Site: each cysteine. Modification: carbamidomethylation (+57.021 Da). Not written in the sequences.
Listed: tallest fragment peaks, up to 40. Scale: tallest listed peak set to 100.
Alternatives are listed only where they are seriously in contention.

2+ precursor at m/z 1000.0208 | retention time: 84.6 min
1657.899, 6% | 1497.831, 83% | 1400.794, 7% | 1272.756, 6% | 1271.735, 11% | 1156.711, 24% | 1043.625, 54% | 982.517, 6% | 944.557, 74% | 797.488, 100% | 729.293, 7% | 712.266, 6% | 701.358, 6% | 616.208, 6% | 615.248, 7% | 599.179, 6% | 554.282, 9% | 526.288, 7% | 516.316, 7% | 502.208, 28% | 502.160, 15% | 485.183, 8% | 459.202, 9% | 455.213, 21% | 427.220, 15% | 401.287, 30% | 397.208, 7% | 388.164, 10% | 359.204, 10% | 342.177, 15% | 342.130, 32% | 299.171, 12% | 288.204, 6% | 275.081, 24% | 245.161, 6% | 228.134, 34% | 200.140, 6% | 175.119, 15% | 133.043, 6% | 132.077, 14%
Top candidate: [Carbamyl]-AINCPEDIVFPALDILR
Confidence: confident, 99%
Also possible: -
Modified residues: carbamylation on the N-terminus
Molecular formula: C89H143N23O27S
Calculated mass: 1998.0244 Da
Mass error: +1.3 ppm
Intensity explained: 82%
Protein match: Phospholipase A-2-activating protein (PLAA, Q9Y263)
Organism: Homo sapiens
Precursor neutral mass: 1998.027 Da
Matched peaks:
1657.899, 6% = ? | 1497.831, 83% = y13+ | 1400.794, 7% = ? | 1272.756, 6% = ? | 1271.735, 11% = y11+ | 1156.711, 24% = y10+ | 1043.625, 54% = y9+ | 982.517, 6% = ? | 944.557, 74% = y8+ | 797.488, 100% = y7+ | 729.293, 7% = ? | 712.266, 6% = ? | 701.358, 6% = ? | 616.208, 6% = ? | 615.248, 7% = ? | 599.179, 6% = ? | 554.282, 9% = internal PEDIV | 526.288, 7% = ? | 516.316, 7% = y4+ | 502.208, 28% = b4+ | 502.160, 15% = internal CPED | 485.183, 8% = b4-NH3+ | 459.202, 9% = ? | 455.213, 21% = internal PEDI | 427.220, 15% = ? | 401.287, 30% = y3+ | 397.208, 7% = internal PALD | 388.164, 10% = internal INC | 359.204, 10% = ? | 342.177, 15% = b3+ | 342.130, 32% = internal PED | 299.171, 12% = ? | 288.204, 6% = y2+ | 275.081, 24% = internal NC | 245.161, 6% = ? | 228.134, 34% = b2+ | 200.140, 6% = a2+ | 175.119, 15% = y1+ | 133.043, 6% = imm C(cam) | 132.077, 14% = ?

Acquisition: The analysed material came from Homo sapiens. Sample conditions: clinical group: histologically normal; time: adult; material: monocytes; extract: basic reversed-phase peptide fractionation; method: basic reversed-phase fractionation, LTQ Orbitrap Elite; fraction: 03. Proteins were subjected to digestion with trypsin. Fragmentation was carried out by HCD.